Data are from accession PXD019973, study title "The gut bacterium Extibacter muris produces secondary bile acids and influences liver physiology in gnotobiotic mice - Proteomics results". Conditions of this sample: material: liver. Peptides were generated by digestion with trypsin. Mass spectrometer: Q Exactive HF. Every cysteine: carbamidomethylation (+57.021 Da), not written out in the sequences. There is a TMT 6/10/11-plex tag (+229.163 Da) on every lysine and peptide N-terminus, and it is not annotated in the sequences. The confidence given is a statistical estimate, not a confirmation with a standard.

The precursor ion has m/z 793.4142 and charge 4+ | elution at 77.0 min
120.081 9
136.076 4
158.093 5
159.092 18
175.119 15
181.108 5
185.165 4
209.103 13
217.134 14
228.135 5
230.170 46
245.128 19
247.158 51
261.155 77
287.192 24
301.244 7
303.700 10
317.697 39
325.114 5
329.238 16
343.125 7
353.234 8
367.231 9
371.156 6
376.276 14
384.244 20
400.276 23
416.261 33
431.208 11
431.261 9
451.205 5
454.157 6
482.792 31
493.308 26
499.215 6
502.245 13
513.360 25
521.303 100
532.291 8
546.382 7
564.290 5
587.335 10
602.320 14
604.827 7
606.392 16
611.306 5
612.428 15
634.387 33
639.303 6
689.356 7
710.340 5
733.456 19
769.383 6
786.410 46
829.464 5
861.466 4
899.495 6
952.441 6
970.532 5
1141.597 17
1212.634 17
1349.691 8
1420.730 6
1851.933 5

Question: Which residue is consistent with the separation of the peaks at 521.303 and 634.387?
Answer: Measured gap 113.084 versus residue mass 113.084: a match to leucine or isoleucine (L/I).

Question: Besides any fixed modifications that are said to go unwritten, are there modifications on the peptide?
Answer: No.

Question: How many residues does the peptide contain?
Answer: Residue count: 28.

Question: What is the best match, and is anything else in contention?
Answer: GPHLVQSDGTVPFWAHAGNAIPSADQIR
Chance of being right: 0.99

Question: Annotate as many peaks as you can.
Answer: y1 = 175.119, y3 = 416.261, y5 = 602.320, y6 = 689.356, y7 = 786.410, y8 = 899.495, y9 = 970.532, y11 = 1141.597, y12 = 1212.634, y13 = 1349.691, y14 = 1420.730, b1 = 287.192, b2 = 384.244, b3 = 521.303, b3++ = 261.155, b4 = 634.387, b4++ = 317.697, b5 = 733.456, b5++ = 367.231, b6++ = 431.261, b8++ = 532.291, y1-NH3 = 158.093, y7-NH3 = 769.383, a3 = 493.308, a4 = 606.392, AH-CO internal = 181.108, AH internal = 209.103, PF-CO internal = 217.134, VQ internal = 228.135, PF internal = 245.128, PSAD internal = 371.156, PFW internal = 431.208, PSADQ internal = 499.215, PFWA internal = 502.245, PFWAH internal = 639.303, PFWAHA internal = 710.340, immonium F = 120.081, immonium W = 159.092, tag ion = 230.170

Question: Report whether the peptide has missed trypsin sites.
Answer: No site was missed.

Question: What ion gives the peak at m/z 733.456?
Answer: What appears at m/z 733.456 is b5, namely the first 5 residues (GPHLV), charge 1+.

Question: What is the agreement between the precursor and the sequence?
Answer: m/z (calc) = 793.4138; error = +0.5 ppm.